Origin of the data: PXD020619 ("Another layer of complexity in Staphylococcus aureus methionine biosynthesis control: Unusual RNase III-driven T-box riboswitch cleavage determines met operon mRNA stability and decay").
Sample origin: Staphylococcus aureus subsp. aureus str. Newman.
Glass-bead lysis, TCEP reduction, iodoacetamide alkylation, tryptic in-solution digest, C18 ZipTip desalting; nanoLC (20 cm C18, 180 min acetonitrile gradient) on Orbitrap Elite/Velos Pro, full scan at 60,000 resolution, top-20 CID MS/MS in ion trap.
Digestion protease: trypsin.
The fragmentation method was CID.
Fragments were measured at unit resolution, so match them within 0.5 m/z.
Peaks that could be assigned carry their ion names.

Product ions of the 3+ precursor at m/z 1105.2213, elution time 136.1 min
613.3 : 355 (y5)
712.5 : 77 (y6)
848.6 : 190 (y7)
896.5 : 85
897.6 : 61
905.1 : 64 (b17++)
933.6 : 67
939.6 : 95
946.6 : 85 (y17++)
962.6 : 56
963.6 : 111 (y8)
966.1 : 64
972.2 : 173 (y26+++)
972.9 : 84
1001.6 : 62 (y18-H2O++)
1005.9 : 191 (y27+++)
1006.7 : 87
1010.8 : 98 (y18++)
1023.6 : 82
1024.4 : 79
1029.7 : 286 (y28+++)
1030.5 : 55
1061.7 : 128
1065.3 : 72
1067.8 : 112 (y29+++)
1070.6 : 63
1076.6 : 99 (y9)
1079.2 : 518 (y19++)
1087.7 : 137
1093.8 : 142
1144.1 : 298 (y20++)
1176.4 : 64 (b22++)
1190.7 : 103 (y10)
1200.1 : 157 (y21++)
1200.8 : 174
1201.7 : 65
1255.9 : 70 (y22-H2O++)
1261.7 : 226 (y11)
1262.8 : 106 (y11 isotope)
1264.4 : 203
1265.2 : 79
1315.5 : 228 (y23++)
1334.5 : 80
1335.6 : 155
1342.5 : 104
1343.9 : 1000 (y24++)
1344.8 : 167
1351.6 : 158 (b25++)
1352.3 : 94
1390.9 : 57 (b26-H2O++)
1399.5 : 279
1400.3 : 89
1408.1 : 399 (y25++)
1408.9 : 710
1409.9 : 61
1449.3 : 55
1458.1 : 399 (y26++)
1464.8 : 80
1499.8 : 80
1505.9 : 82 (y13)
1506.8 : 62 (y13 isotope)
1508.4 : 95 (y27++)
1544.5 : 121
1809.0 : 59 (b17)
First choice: LNATVEGTELEHQSLADMIANLDK(+8)VPEAMR(+10) - very strong
Calculated mass: 3312.6449 Da; Error: -0.9 ppm; Bond coverage: 20 of 29; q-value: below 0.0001; Protein's organism: Staphylococcus aureus; Observed mass: 3312.642 Da; Order not fixed by the main ion series: T8-E9, S14-D17, M18-I19, P26-R30